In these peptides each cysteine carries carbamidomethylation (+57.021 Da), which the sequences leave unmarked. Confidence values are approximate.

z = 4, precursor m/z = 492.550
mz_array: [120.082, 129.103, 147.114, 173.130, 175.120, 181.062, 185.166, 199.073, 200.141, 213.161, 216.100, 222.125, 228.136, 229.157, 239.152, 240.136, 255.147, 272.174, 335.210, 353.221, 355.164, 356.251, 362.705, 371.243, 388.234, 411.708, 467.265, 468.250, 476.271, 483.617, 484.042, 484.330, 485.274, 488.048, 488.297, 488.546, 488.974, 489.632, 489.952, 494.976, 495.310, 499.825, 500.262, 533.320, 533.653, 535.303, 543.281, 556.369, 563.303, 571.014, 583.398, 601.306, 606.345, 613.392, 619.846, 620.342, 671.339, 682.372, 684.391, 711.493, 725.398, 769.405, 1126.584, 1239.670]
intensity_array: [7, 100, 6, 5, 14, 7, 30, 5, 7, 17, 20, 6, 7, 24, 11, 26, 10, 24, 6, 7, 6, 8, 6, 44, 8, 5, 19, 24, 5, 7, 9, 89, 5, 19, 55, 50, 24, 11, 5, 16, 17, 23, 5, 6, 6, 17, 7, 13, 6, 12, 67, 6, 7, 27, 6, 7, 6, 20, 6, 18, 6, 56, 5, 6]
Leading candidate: QKIDEKNLSSIKVIVPR (very strong, 99%)
Chemical formula: C87H155N25O26 | Share of listed intensity explained: 65% | Protein match: Purine nucleoside phosphorylase LACC1 (LACC1, Q8IV20) | Species: Homo sapiens | Observed mass: 1966.171 Da | Stretches of unproven order: Q1-K2, E5-K6, S9-I11
Ion assignments: y4 at 484.330, y5 at 583.398, p-NH3 4+ at 488.297, p-NH3 4+ isotope at 488.546, y3 at 371.243, internal VI-CO at 185.166, y11 2+ at 613.392, b2-NH3 at 240.136, b4-NH3 at 468.250, y2 at 272.174, y9 2+ at 499.825, b4-H2O at 467.265, p-H2O 4+ at 488.048, y6 at 711.493, internal VI at 213.161, y13 3+ isotope at 495.310, y13 3+ at 494.976, y1 at 175.120, y10 2+ at 556.369, y15 3+ at 571.014, b2-H2O at 239.152, y2-NH3 at 255.147, y6 2+ at 356.251, internal NL at 228.136, b2-H2O 2+ at 120.082, b11-NH3 2+ at 620.342, b3-NH3 at 353.221, internal NL-CO at 200.141, b12-NH3 2+ at 684.391, y14 3+ isotope at 533.653, b11-NH3 at 1239.670, b10-H2O 2+ at 563.303, b6-H2O 2+ at 362.705, y14 3+ at 533.320, b11-H2O 2+ at 619.846, b8-H2O 2+ at 476.271, b4 at 485.274, b10-NH3 at 1126.584

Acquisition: Sampled organism(s): Homo sapiens. Digestion: trypsin. Fragmentation mode: HCD.